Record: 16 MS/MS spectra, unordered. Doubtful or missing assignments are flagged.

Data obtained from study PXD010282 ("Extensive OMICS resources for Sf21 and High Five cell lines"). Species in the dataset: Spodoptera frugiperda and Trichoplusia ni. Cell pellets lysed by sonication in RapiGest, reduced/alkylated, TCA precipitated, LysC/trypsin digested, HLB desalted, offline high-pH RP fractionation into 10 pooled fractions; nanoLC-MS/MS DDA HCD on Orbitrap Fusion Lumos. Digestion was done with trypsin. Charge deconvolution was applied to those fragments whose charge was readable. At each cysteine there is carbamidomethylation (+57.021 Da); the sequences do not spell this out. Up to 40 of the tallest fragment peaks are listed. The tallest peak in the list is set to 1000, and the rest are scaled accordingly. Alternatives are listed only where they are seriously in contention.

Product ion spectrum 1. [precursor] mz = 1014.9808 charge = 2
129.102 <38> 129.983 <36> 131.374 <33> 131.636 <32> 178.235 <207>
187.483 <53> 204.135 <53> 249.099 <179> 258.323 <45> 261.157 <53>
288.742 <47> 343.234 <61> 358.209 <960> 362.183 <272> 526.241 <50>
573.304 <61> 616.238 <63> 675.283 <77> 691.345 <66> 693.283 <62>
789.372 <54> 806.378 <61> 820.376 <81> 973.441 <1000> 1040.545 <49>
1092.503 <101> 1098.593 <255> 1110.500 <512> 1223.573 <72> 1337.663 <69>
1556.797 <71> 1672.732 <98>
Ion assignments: 204.135 -> y2 +GK; 261.157 -> y3 +G; 358.209 -> y4 +P; 573.304 -> y6 +SQ; 973.441 -> y10; 1110.500 -> y11 +H; 1223.573 -> y12 +L; 806.378 -> b7; 129.102 -> y1-H2O; 1092.503 -> y11-H2O; 675.283 -> b6-H2O; 616.238 -> int. PMGDSQ
Interpretation: LSEMTMLLHPMGDSQPGGK
Match confidence: very likely, 90%
Mass error: -0.4 ppm
Intensity explained: 63%
Bond coverage: 7 of 18
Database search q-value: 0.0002
Neutral mass: 2027.947 Da

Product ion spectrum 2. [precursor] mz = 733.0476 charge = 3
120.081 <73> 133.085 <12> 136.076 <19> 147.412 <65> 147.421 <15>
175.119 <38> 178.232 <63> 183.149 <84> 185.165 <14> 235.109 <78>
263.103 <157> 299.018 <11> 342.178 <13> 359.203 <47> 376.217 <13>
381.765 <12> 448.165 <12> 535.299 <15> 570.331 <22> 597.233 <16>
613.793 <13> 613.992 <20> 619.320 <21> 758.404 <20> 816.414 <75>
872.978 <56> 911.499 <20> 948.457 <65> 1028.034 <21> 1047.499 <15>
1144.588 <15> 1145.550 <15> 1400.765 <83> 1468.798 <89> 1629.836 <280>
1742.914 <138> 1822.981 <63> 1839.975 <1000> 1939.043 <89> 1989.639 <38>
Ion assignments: 175.119 -> y1 +R; 1742.914 -> y16; 1839.975 -> y17 +P; 613.992 -> y17^3; 1939.043 -> y18 +V; 1468.798 -> b14; 1822.981 -> y17-NH3; 911.499 -> y17-H2O^2; 120.081 -> Imm-F
Interpretation: (pyro)-QFVPPPVANRAPNPTNNQPR
Match confidence: likely, 75%
Neutral mass: 2196.121 Da

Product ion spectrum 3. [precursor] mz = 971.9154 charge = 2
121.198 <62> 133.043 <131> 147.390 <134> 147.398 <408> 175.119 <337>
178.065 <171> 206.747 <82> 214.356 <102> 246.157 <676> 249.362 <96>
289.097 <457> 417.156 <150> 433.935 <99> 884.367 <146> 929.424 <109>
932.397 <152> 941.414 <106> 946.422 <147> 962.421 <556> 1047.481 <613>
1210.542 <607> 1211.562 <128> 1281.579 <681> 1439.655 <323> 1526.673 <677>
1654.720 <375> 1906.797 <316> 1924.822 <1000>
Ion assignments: 175.119 -> y1 +R; 246.157 -> y2 +A; 946.422 -> y8; 1047.481 -> y9 +T; 1210.542 -> y10 +Y; 1281.579 -> y11 +A; 1439.655 -> y13 +GT; 1526.673 -> y14 +S; 1654.720 -> y15 +Q; 289.097 -> b2 +CQ; 417.156 -> b3 +Q; 133.043 -> a1
Interpretation: CQQSGTAYTYFTSSDAR
Match confidence: near certain, 99%
Mass error: -0.0 ppm
Intensity explained: 59%
Bond coverage: 9 of 16
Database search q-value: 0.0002
Neutral mass: 1941.816 Da

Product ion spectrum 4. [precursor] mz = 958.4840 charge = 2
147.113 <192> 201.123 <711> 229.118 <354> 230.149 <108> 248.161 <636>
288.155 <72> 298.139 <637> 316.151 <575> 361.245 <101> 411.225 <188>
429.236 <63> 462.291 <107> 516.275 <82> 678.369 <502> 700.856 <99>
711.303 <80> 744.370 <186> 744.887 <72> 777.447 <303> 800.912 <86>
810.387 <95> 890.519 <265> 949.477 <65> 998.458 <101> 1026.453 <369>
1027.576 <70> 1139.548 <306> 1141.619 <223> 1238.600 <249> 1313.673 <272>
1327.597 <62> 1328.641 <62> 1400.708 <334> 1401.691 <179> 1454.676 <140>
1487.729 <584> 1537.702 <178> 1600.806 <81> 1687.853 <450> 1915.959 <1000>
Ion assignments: 147.113 -> y1 +K; 248.161 -> y2 +T; 361.245 -> y3 +I; 462.291 -> y4 +T; 678.369 -> y6 +SE; 890.519 -> y8 +LV; 1027.576 -> y9 +H; 1141.619 -> y10 +N; 1313.673 -> y12 +GD; 1400.708 -> y13 +S; 700.856 -> y13^2; 1487.729 -> y14 +S; 744.370 -> y14^2; 1600.806 -> y15 +L; 800.912 -> y15^2; 1687.853 -> y16 +S; 229.118 -> b2 +DL; 316.151 -> b3 +S; 429.236 -> b4 +L; 1026.453 -> b10; 1139.548 -> b11 +L; 1238.600 -> b12 +V; 1454.676 -> b14 +SE; 230.149 -> y2-H2O; 298.139 -> b3-H2O; 411.225 -> b4-H2O; 1537.702 -> b15-H2O; 201.123 -> a2; 288.155 -> a3; 998.458 -> a10; 949.477 -> parent-H2O^2; 1915.959 -> parent
Interpretation: DLSLSSGDNHLVSETITK
Match confidence: near certain, 99%
Mass error: -0.0 ppm
Intensity explained: 91%
Bond coverage: 14 of 17
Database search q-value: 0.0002
Neutral mass: 1914.953 Da

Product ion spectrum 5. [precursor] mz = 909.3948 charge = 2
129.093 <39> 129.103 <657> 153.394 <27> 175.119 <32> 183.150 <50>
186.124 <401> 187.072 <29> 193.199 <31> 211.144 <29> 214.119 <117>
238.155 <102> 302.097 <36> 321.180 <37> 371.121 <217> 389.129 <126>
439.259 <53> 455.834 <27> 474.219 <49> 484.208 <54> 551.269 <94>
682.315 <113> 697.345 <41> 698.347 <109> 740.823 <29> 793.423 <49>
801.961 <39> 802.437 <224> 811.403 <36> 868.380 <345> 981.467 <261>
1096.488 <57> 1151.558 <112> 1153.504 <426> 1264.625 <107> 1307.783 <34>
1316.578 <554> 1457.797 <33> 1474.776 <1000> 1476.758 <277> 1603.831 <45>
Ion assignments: 175.119 -> y1 +R; 682.315 -> y6; 868.380 -> y8 +GE; 981.467 -> y9 +I; 1096.488 -> y10 +D; 1153.504 -> y11 +G; 1316.578 -> y12 +Y; 187.072 -> b2 +AD; 302.097 -> b3 +D; 389.129 -> b4 +S; 371.121 -> b4-H2O; 484.208 -> b5-H2O
Interpretation: ADDSIYGDIGEYSAGER
Match confidence: near certain, 99%
Mass error: -0.1 ppm
Intensity explained: 37%
Bond coverage: 10 of 16
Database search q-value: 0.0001
Neutral mass: 1816.775 Da

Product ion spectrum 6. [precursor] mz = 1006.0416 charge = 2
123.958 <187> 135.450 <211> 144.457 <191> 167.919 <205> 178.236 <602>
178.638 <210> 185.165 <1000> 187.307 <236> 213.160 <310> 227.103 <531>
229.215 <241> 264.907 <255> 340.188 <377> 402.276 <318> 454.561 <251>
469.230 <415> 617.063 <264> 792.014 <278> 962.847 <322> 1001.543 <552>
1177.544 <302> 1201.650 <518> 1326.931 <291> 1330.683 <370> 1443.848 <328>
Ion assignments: 402.276 -> y4; 1001.543 -> y9; 1201.650 -> y11 +SL; 1330.683 -> y12 +E; 213.160 -> b2 +LV; 185.165 -> a2; 340.188 -> int. PEL; 469.230 -> int. EPEL
Interpretation: LVEPELESLGENWIAALK
Match confidence: very likely, 90%
Mass error: +0.6 ppm
Intensity explained: 44%
Bond coverage: 5 of 17
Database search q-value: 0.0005
Neutral mass: 2010.069 Da

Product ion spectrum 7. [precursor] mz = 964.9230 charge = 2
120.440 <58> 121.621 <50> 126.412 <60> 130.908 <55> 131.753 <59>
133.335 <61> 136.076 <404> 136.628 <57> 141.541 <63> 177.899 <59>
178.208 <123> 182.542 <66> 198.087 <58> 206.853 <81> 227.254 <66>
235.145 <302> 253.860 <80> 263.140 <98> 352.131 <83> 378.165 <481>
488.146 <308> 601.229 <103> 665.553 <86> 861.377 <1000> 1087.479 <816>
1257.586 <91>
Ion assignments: 861.377 -> y7; 1087.479 -> y9 +PE; 1257.586 -> y11 +GL; 263.140 -> b2 +YV; 378.165 -> b3 +D; 235.145 -> a2; 352.131 -> int. YMG; 488.146 -> int. PCDD; 601.229 -> int. PCDDI; 136.076 -> Imm-Y
Interpretation: YVDYMGLPEPCDDINK
Match confidence: very likely, 90%
Mass error: -0.9 ppm
Intensity explained: 77%
Bond coverage: 5 of 15
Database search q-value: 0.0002
Neutral mass: 1927.831 Da

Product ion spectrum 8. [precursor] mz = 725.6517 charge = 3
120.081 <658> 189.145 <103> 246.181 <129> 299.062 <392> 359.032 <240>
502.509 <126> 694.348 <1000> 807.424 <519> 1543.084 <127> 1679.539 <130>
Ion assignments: 246.181 -> y2 +VK; 694.348 -> y6; 807.424 -> y7 +I; 120.081 -> Imm-F
Interpretation: ASDAFSDGPEDEFIGFDEVK
Match confidence: toss-up, 60%
Neutral mass: 2173.933 Da

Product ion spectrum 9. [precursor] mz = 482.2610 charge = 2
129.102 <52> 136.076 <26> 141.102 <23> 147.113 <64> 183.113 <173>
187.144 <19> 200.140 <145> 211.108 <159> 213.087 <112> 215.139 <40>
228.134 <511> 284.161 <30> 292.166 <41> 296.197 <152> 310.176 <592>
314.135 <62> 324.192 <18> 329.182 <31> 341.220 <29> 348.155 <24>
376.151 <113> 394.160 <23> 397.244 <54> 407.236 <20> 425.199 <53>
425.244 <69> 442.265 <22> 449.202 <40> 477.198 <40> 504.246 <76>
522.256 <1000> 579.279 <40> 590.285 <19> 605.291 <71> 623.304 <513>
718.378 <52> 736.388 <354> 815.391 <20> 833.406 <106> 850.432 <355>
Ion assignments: 147.113 -> y1 +K; 310.176 -> y2 +Y; 522.256 -> y4 +PD; 623.304 -> y5 +T; 736.388 -> y6 +I; 850.432 -> y7 +N; 228.134 -> b2 +LN; 341.220 -> b3 +I; 442.265 -> b4 +T; 129.102 -> y1-H2O; 292.166 -> y2-H2O; 504.246 -> y4-H2O; 605.291 -> y5-H2O; 718.378 -> y6-H2O; 833.406 -> y7-NH3; 211.108 -> b2-NH3; 324.192 -> b3-NH3; 425.244 -> b4-NH3; 200.140 -> a2; 187.144 -> int. IT-CO; 213.087 -> int. PD; 215.139 -> int. IT; 314.135 -> int. TPD; 329.182 -> int. NIT; 376.151 -> int. PDY; 477.198 -> int. TPDY; 136.076 -> Imm-Y
Interpretation: LNITPDYK
Match confidence: near certain, 99%
Mass error: +0.2 ppm
Intensity explained: 87%
Bond coverage: 6 of 7
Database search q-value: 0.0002
Neutral mass: 962.507 Da

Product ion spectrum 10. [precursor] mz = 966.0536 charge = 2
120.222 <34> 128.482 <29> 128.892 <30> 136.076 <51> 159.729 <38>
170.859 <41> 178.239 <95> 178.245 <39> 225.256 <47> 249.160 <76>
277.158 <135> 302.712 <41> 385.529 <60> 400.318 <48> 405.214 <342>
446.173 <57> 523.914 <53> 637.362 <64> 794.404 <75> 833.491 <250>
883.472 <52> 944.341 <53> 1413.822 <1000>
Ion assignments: 637.362 -> y5; 833.491 -> y7 +PV; 1413.822 -> y12; 277.158 -> b2 +YL; 405.214 -> b3 +Q; 249.160 -> a2; 136.076 -> Imm-Y
Interpretation: YLQLPIEIQPVNTFKK
Match confidence: very likely, 90%
Mass error: -0.1 ppm
Intensity explained: 71%
Bond coverage: 5 of 15
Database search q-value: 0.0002
Neutral mass: 1930.093 Da

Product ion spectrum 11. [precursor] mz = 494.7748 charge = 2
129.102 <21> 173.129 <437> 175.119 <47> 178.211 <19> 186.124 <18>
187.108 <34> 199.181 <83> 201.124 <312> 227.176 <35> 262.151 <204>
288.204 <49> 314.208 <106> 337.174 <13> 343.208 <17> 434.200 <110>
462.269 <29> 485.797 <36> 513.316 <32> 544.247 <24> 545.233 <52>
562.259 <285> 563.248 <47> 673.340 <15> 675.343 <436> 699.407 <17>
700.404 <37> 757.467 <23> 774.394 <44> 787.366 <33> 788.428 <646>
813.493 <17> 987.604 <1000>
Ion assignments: 175.119 -> y1 +R; 262.151 -> y2 +S; 434.200 -> y4 +GD; 562.259 -> y5 +Q; 675.343 -> y6 +I; 788.428 -> y7 +I; 201.124 -> b2 +TV; 314.208 -> b3 +I; 544.247 -> y5-H2O; 545.233 -> y5-NH3; 173.129 -> a2; 199.181 -> int. II-CO; 227.176 -> int. II
Interpretation: TVIIQGDSR
Match confidence: near certain, 99%
Mass error: +0.1 ppm
Intensity explained: 65%
Bond coverage: 6 of 8
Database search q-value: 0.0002
Neutral mass: 987.535 Da

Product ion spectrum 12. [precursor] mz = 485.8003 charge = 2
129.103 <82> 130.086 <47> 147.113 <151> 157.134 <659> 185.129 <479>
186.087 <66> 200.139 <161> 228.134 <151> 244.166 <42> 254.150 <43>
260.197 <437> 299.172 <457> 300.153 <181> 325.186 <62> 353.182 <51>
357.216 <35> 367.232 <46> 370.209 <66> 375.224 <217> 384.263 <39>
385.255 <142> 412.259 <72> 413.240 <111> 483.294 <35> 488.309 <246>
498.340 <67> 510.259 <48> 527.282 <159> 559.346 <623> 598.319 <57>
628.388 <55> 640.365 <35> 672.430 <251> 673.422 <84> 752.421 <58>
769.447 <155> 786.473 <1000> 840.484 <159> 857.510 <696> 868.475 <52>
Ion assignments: 147.113 -> y1 +K; 260.197 -> y2 +I; 375.224 -> y3 +D; 488.309 -> y4 +L; 559.346 -> y5 +A; 672.430 -> y6 +L; 786.473 -> y7 +N; 857.510 -> y8 +A; 185.129 -> b2 +LA; 299.172 -> b3 +N; 412.259 -> b4 +L; 483.294 -> b5 +A; 129.103 -> y1-H2O; 130.086 -> y1-NH3; 357.216 -> y3-H2O; 769.447 -> y7-NH3; 840.484 -> y8-NH3; 157.134 -> a2; 384.263 -> a4; 186.087 -> int. AN; 200.139 -> int. NL-CO; 228.134 -> int. NL; 300.153 -> int. ALD; 370.209 -> int. ANLA; 413.240 -> int. LALD
Interpretation: LANLALDIK
Match confidence: near certain, 99%
Mass error: +0.2 ppm
Intensity explained: 87%
Bond coverage: 8 of 8
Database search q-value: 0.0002
Neutral mass: 969.586 Da

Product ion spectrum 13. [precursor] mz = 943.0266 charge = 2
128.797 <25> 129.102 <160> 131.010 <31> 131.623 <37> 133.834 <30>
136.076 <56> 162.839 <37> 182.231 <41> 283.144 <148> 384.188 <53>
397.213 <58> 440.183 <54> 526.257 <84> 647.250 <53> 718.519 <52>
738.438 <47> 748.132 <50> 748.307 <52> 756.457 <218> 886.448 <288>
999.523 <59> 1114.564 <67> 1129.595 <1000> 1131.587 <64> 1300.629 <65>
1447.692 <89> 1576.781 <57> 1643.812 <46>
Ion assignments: 1129.595 -> y10; 756.457 -> b7; 129.102 -> y1-H2O; 738.438 -> b7-H2O
Interpretation: KLSVNTIPGIEEVNMIK
Match confidence: toss-up, 60%
Neutral mass: 1884.039 Da

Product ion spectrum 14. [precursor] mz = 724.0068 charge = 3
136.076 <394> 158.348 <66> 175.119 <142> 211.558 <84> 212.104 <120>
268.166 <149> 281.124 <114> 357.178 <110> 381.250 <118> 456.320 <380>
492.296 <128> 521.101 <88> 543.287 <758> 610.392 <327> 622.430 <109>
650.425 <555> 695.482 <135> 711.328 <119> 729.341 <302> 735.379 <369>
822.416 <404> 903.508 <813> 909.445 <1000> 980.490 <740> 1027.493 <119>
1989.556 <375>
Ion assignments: 175.119 -> y1 +R; 492.296 -> y4 +AFV; 735.379 -> y7 +GAD; 822.416 -> y8 +S; 909.445 -> y9 +S; 980.490 -> y10 +A; 357.178 -> b3 +QEV; 729.341 -> b7; 711.328 -> b7-H2O; 212.104 -> int. PN; 136.076 -> Imm-Y
Interpretation: QEVGSEVPNSYASSGADAFVR
Match confidence: very likely, 90%
Mass error: +0.5 ppm
Intensity explained: 48%
Bond coverage: 8 of 20
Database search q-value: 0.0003
Neutral mass: 2168.999 Da

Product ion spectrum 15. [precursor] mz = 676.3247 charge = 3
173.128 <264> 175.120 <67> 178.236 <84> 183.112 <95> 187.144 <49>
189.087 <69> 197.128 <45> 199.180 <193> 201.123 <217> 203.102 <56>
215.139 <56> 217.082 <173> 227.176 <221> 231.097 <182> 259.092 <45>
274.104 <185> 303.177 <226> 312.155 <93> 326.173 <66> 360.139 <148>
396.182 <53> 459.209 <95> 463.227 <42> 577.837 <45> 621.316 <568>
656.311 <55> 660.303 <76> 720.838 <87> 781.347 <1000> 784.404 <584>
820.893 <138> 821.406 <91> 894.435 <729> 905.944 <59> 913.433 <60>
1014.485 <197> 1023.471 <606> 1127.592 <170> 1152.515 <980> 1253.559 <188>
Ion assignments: 175.120 -> y1 +R; 303.177 -> y2 +Q; 660.303 -> y6; 656.311 -> y12^2; 720.838 -> y13^2 +E; 820.893 -> y15^2 +TV; 905.944 -> y17^2 +GI; 217.082 -> b2 +SE; 274.104 -> b3 +G; 189.087 -> a2
Interpretation: SEGITVEGVVCHVGNADQR
Match confidence: very likely, 90%
Mass error: -0.8 ppm
Intensity explained: 14%
Bond coverage: 8 of 18
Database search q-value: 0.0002
Neutral mass: 2025.952 Da

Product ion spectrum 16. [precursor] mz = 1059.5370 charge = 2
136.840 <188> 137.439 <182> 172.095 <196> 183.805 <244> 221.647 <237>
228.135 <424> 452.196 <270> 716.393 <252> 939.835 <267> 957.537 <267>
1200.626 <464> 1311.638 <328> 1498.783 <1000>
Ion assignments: 716.393 -> y6; 957.537 -> y8 +LQ; 1200.626 -> y10 +NE; 1498.783 -> y13 +GLQ; 228.135 -> b2 +IN
Interpretation: INFNMGLQNELQELQQAK
Match confidence: very likely, 90%
Mass error: +0.9 ppm
Intensity explained: 56%
Bond coverage: 5 of 17
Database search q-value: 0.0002
Neutral mass: 2117.059 Da